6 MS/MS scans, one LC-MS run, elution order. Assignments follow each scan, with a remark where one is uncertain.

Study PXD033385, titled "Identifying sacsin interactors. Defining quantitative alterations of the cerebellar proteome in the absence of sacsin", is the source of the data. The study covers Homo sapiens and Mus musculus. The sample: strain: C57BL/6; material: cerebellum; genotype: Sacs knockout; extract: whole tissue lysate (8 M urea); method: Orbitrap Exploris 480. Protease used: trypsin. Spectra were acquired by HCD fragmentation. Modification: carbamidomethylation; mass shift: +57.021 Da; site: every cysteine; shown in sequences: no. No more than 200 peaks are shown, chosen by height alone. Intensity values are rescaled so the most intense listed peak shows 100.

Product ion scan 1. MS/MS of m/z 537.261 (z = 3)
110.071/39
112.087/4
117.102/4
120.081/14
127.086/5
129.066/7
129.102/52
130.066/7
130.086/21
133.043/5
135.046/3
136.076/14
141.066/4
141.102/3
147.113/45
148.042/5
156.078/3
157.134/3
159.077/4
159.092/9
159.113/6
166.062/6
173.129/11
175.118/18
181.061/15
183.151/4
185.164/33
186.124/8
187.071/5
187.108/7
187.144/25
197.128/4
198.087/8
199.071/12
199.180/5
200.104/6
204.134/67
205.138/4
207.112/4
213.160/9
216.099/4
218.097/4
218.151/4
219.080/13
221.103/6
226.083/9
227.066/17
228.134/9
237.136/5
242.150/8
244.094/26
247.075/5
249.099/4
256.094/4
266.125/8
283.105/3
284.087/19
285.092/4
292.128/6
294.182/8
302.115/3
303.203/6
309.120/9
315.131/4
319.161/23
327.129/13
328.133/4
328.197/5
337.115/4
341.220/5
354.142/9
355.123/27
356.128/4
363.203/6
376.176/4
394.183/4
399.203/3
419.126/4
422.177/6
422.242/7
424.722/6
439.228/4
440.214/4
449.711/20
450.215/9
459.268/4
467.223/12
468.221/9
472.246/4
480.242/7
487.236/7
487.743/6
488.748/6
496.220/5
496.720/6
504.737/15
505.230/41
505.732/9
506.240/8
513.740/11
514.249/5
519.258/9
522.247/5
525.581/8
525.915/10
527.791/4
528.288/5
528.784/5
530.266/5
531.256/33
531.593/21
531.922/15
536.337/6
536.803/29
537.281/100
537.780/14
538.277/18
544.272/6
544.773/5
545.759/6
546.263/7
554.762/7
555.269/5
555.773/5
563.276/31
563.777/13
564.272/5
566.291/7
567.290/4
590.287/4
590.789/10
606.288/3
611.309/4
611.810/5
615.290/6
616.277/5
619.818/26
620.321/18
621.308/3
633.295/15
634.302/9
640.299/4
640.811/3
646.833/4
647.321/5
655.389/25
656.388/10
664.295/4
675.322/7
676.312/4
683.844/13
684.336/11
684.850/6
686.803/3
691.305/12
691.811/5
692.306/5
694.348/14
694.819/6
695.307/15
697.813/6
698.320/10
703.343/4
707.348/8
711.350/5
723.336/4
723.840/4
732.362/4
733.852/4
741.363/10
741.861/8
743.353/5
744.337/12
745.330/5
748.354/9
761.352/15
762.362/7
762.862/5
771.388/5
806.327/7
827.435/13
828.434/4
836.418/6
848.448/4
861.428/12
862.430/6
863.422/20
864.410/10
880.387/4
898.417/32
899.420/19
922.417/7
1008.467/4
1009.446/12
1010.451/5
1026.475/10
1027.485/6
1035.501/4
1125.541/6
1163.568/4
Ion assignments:
204.134 → y2
129.102 → y1-H2O
147.113 → y1
505.230 → y8-NH3^2
110.071 → H immonium
531.256 → p-H2O^3
185.164 → internal LV-CO
898.417 → y7
563.276 → y9^2
355.123 → b4-NH3
619.818 → y10^2
244.094 → b2
319.161 → y3
531.593 → p-H2O^3 isotope
130.086 → y1-NH3
449.711 → y7^2
899.420 → y7 isotope
284.087 → b3-NH3
620.321 → y10^2 isotope
227.066 → b2-NH3
633.295 → y5
761.352 → y6
695.307 → b12-NH3^2
504.737 → y8-H2O^2
694.348 → b7-H2O
563.777 → y9^2 isotope
683.844 → y12^2
744.337 → y6-NH3
467.223 → b5-H2O
1009.446 → y8-NH3
513.740 → y8^2
1026.475 → y8
741.363 → y13^2
213.160 → internal LV
354.142 → b4-H2O
505.732 → y8-NH3^2 isotope
159.092 → W immonium
634.302 → y5 isotope
450.215 → y7^2 isotope
226.083 → b2-H2O
228.134 → internal VQ
186.124 → y2-H2O
741.861 → y13^2 isotope
242.150 → internal GAL
266.125 → internal QH
566.291 → b6-H2O
129.066 → internal GA
187.108 → y2-NH3
762.362 → y6 isotope
554.762 → y9-NH3^2
480.242 → b9-H2O^2
694.819 → b12-H2O^2
1027.485 → y8 isotope
1125.541 → y9
615.290 → y5-H2O
544.272 → b10-H2O^2
616.277 → y5-NH3
743.353 → y6-H2O
341.220 → internal LVQ
611.810 → y10-NH3^2 isotope
1010.451 → y8-NH3 isotope
544.773 → b10-H2O^2 isotope
732.362 → y13-H2O^2
1008.467 → y8-H2O
216.099 → a2
394.183 → internal QHQ
611.309 → y10-NH3^2
567.290 → b6-H2O isotope
723.336 → b13-H2O^2
285.092 → b3-NH3 isotope
723.840 → b13-H2O^2 isotope
205.138 → y2 isotope
356.128 → b4-NH3 isotope
283.105 → b3-H2O
302.115 → internal WD
Suggested sequence: QDGALVQHQQWDGK
Probability correct: 99%
Precursor neutral mass: 1608.761 Da

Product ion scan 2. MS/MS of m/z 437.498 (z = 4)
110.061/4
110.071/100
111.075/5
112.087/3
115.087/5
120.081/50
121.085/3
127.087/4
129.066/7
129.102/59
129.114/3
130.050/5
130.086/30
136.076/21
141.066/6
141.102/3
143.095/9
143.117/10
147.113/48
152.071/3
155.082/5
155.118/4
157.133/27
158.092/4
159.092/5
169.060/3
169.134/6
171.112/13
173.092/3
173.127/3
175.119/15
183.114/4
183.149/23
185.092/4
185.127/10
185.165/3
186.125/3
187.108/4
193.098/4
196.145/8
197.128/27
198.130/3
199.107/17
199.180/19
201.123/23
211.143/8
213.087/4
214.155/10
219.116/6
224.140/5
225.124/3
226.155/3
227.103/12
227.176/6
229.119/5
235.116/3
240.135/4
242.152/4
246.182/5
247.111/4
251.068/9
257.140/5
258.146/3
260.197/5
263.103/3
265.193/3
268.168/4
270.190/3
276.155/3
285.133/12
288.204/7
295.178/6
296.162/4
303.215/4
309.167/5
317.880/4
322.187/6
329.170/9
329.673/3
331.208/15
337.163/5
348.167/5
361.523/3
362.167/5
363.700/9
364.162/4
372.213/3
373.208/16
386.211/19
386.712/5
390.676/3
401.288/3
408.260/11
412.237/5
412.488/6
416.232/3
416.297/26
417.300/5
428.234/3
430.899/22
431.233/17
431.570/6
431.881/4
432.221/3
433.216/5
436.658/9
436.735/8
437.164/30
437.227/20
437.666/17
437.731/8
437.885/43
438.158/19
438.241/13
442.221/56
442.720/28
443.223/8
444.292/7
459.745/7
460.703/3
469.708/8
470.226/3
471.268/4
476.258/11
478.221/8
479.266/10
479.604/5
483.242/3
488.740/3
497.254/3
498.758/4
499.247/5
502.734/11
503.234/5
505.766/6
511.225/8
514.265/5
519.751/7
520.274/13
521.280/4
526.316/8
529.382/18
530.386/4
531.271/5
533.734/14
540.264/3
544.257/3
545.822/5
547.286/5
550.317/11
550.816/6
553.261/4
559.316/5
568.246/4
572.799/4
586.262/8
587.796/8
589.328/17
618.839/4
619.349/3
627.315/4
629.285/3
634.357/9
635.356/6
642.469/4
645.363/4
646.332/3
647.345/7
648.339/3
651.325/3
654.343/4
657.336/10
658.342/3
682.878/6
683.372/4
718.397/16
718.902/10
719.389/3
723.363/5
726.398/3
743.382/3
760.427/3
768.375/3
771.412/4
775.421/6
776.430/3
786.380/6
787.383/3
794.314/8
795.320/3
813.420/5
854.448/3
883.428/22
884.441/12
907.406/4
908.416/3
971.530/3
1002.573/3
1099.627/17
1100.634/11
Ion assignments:
110.071 → H immonium
129.102 → y1-H2O
147.113 → y1
130.086 → y1-NH3
416.297 → y3
529.382 → y4
199.107 → b2
1099.627 → y9
373.208 → b8^2
718.397 → y13^2
171.112 → a2
550.317 → y9^2
1100.634 → y9 isotope
718.902 → y13^2 isotope
657.336 → b13-H2O^2
479.266 → y13^3
682.878 → y12^2
550.816 → y9^2 isotope
412.488 → y15^4 isotope
479.604 → y13^3 isotope
337.163 → internal AAGH
412.237 → y15^4
417.300 → y3 isotope
111.075 → H immonium isotope
553.261 → b11^2
642.469 → y5
530.386 → y4 isotope
303.215 → y2
112.087 → R-NH3 immonium
129.114 → R immonium
544.257 → b11-H2O^2
648.339 → b7
265.193 → y4^2
1002.573 → y8
Suggested sequence: TPIAAGHPS(fo)MNLLLRK
Probability correct: 80%
Precursor neutral mass: 1745.963 Da

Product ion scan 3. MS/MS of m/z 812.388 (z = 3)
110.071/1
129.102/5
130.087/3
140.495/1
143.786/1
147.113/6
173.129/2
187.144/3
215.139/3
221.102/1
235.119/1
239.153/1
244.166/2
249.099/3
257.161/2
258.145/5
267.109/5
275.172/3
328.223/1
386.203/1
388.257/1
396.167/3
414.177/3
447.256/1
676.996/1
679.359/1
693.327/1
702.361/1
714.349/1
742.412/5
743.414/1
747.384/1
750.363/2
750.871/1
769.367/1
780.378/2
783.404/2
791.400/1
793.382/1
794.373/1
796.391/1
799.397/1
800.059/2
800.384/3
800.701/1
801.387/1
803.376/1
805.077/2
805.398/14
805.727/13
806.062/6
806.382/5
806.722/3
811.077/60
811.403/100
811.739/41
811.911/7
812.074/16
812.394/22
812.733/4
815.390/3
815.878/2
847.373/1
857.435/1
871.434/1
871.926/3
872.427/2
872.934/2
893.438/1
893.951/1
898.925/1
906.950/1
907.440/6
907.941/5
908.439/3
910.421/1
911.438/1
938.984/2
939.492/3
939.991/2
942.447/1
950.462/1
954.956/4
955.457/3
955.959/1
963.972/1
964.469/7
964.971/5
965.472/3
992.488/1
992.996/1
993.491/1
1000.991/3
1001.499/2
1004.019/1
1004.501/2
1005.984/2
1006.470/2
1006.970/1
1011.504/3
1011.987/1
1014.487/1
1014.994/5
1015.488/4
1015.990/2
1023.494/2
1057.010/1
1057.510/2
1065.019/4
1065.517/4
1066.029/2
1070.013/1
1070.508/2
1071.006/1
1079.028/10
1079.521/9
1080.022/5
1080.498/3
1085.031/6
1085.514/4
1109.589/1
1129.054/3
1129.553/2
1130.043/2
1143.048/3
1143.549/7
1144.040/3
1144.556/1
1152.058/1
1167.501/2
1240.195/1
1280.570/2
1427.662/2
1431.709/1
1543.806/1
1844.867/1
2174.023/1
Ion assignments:
812.394 → p^3
147.113 → y1
1085.031 → y19^2
129.102 → y1-H2O
267.109 → b2
806.382 → p-H2O^3
258.145 → y2-NH3
742.412 → y6
954.956 → y17^2
812.733 → p^3 isotope
806.722 → p-H2O^3 isotope
249.099 → b2-H2O
414.177 → b3
130.087 → y1-NH3
396.167 → b3-H2O
955.457 → y17^2 isotope
1011.504 → y18^2
275.172 → y2
257.161 → y2-H2O
780.378 → y14^2
110.071 → H immonium
911.438 → y16^2
857.435 → y7
955.959 → y17^2 2nd isotope
847.373 → b15^2
388.257 → y3
679.359 → y12^2
743.414 → y6 isotope
Suggested sequence: Q(deam)HFISFDSDRSGTVDPQELQK
Probability correct: 98%
Precursor neutral mass: 2434.142 Da

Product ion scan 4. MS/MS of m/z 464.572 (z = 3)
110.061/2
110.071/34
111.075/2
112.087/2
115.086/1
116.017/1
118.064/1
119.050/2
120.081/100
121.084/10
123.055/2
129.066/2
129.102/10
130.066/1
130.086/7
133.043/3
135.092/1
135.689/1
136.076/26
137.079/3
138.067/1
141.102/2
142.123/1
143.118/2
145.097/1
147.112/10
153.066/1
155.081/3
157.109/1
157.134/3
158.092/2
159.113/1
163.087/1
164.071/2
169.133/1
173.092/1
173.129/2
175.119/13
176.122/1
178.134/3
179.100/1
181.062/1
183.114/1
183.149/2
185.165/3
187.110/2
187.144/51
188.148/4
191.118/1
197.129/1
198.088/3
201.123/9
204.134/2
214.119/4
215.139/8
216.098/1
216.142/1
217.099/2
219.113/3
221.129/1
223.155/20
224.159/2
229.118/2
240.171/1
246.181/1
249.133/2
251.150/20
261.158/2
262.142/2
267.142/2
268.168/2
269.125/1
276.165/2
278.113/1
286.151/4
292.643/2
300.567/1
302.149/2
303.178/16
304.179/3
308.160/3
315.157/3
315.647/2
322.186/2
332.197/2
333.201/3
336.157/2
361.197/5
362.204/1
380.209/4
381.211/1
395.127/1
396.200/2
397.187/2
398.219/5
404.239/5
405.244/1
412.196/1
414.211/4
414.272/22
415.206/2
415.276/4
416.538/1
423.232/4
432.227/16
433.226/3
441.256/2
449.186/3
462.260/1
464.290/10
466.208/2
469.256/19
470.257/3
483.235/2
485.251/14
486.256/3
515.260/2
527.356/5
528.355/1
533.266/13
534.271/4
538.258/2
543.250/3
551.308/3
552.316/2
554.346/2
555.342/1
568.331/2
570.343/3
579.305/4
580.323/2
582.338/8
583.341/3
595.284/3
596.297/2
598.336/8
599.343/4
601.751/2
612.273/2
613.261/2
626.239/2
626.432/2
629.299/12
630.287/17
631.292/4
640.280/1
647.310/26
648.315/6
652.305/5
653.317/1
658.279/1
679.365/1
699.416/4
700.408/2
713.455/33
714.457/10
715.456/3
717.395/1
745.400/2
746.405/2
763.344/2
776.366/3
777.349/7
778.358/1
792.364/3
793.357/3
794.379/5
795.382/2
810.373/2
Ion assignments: none
Suggested sequence: no confident match
Precursor neutral mass: 1390.694 Da

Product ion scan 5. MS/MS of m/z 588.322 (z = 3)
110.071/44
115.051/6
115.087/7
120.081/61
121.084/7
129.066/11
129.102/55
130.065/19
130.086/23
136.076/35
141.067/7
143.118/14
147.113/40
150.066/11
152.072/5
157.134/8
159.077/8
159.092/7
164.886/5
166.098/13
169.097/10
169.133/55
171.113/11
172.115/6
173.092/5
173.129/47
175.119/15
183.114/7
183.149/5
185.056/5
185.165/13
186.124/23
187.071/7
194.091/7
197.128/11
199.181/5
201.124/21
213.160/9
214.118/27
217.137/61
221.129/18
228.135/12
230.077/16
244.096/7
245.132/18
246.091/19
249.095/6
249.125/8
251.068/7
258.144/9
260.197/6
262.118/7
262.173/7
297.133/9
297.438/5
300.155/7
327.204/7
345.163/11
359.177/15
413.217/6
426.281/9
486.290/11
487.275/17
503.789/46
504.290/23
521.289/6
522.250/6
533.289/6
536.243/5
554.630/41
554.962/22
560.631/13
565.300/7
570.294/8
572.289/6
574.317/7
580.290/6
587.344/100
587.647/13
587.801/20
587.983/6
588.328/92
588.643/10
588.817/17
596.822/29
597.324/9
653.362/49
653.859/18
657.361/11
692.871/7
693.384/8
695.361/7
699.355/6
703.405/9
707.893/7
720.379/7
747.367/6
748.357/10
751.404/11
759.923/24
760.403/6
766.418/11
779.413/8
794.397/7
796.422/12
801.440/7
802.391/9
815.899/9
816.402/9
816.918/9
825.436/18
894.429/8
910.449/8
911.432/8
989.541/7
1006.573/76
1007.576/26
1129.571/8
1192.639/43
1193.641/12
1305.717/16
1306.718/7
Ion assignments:
1006.573 → y9
217.137 → a2
129.102 → y1-H2O
653.362 → y12^2
503.789 → y9^2
1192.639 → y11
147.113 → y1
596.822 → y11^2
1007.576 → y9 isotope
759.923 → y14^2
130.086 → y1-NH3
504.290 → y9^2 isotope
245.132 → b2
653.859 → y12^2 isotope
825.436 → y15^2
1305.717 → y12
359.177 → b3
1193.641 → y11 isotope
796.422 → y7
751.404 → y14-NH3^2
597.324 → y11^2 isotope
816.918 → y15-NH3^2
779.413 → y7-NH3
300.155 → internal IGE
989.541 → y9-NH3
1306.718 → y12 isotope
327.204 → internal NVI
260.197 → y2
Suggested sequence: IMNVIGEPID(-h2o)ERGPIK
Probability correct: 45%
Runners-up: IMNVIGEPIDE(-h2o)RGPIK, 40%
Precursor neutral mass: 1761.944 Da

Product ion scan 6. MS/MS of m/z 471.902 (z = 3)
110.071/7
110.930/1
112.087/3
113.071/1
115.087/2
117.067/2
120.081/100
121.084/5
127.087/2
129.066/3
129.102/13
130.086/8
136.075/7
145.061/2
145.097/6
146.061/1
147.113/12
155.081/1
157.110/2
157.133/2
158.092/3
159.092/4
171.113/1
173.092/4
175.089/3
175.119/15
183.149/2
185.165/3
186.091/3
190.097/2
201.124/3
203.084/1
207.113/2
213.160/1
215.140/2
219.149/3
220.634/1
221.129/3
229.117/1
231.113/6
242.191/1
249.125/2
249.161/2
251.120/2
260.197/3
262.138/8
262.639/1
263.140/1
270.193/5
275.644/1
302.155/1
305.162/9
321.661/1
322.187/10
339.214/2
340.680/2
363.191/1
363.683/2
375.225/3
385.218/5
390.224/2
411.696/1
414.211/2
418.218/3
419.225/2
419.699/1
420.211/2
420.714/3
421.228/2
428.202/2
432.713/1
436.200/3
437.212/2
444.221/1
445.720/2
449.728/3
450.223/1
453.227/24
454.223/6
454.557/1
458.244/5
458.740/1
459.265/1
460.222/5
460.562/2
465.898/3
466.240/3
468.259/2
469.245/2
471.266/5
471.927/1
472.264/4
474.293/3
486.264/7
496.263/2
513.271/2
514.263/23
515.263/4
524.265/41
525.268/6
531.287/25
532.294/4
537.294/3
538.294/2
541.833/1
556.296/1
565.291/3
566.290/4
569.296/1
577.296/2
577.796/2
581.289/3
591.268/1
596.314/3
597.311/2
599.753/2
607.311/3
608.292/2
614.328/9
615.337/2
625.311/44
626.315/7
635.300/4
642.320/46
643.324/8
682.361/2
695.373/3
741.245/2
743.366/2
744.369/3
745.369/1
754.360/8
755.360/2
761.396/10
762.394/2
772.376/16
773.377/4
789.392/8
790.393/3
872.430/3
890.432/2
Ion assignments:
120.081 → F immonium
642.320 → b5
625.311 → y5
524.265 → y4
453.227 → y3
514.263 → b4
772.376 → y6
175.119 → y1
761.396 → a6
322.187 → y2
614.328 → a5
305.162 → y2-NH3
754.360 → y6-H2O
643.324 → b5 isotope
789.392 → b6
626.315 → y5 isotope
486.264 → a4
525.268 → y4 isotope
145.097 → internal TA-CO
270.193 → b2
121.084 → F immonium isotope
385.218 → b3
773.377 → y6 isotope
173.092 → internal TA
515.263 → b4 isotope
436.200 → y3-NH3
465.898 → p-H2O^3
175.089 → internal AM-CO
607.311 → y5-H2O
201.124 → internal IS(fo)-CO
790.393 → b6 isotope
158.092 → y1-NH3
872.430 → b7-H2O
112.087 → R-NH3 immonium
127.087 → b2-NH3^2
762.394 → a6 isotope
755.360 → y6-H2O isotope
249.125 → b4-NH3^2
890.432 → b7
437.212 → b7-NH3^2
608.292 → y5-NH3
157.110 → y1-H2O
445.720 → b7^2
321.661 → b5^2
155.081 → internal TA-H2O
229.117 → internal IS(fo)
203.084 → internal AM
Suggested sequence: RIS(fo)EQFTAMFR
Probability correct: 85%
Precursor neutral mass: 1412.684 Da